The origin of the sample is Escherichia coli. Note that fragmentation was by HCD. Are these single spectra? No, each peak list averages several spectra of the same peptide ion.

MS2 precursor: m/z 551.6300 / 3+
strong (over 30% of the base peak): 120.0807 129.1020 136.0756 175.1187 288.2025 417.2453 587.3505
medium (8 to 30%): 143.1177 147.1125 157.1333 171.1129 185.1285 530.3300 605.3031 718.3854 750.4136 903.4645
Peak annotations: 136.0756 [imm. Y] | 143.1177 [internal-GI-CO] | 157.1333 [internal-LA-CO] | 171.1129 [internal-GI] | 175.1187 [y1] | 185.1285 [internal-LA] | 288.2025 [y2] | 417.2453 [y3] | 530.3300 [y4] | 587.3505 [y5] | 605.3031 [b5] | 718.3854 [b6] | 750.4136 [y6] | 903.4645 [b8]
Sequence: YDRGILANYGIELR
Conf.: 0.99
Modified residues: none
Calculated monoisotopic mass: 1651.8682 Da
Matched intensity: 79%
Bonds covered: 8 of 13
Protein match: DNA polymerase I (polA, P00582)
Protein positions: 423-436
Order taken from the database: Y1-I5, A7-N8